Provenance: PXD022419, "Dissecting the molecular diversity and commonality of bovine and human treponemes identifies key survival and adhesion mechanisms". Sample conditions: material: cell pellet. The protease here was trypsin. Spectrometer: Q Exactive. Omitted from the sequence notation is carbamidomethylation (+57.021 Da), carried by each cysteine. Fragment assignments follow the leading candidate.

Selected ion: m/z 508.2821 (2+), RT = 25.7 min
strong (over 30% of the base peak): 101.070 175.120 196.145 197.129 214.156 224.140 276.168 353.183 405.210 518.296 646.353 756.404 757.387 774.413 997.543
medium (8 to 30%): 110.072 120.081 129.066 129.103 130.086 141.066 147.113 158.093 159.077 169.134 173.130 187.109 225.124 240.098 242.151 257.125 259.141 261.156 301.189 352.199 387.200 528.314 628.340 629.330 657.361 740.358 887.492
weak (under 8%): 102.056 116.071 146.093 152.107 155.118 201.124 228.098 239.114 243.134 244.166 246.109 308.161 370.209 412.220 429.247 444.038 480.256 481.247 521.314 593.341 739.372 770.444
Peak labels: 175.120: y(1)+ +R | 276.168: y(2)+ +T | 405.210: y(3)+ +E | 518.296: y(4)+ +I | 646.353: y(6)+ +GA | 774.413: y(8)+ +GA | 887.492: y(9)+ +L | 242.151: b(2)+ +QL | 370.209: b(4)+ +GA | 158.093: y(1)-NH3+ | 259.141: y(2)-NH3+ | 387.200: y(3)-H2O+ | 628.340: y(6)-H2O+ | 629.330: y(6)-NH3+ | 756.404: y(8)-H2O+ | 757.387: y(8)-NH3+ | 224.140: b(2)-H2O+ | 225.124: b(2)-NH3+ | 352.199: b(4)-H2O+ | 353.183: b(4)-NH3+ | 480.256: b(6)-H2O+ | 481.247: b(6)-NH3+ | 593.341: b(7)-H2O+ | 101.070: a(1)+ | 214.156: a(2)+ | 129.066: internal GA | 243.134: internal IE | 257.125: internal GAGA | 102.056: immonium E
Best match: QLGAGAIETR
Match probability: 0.45
Other possibilities: QLGAGAEITR - 0.30; none of these - 0.25
Two adjacent residues could be the other way round.
Measured neutral mass: 1014.550 Da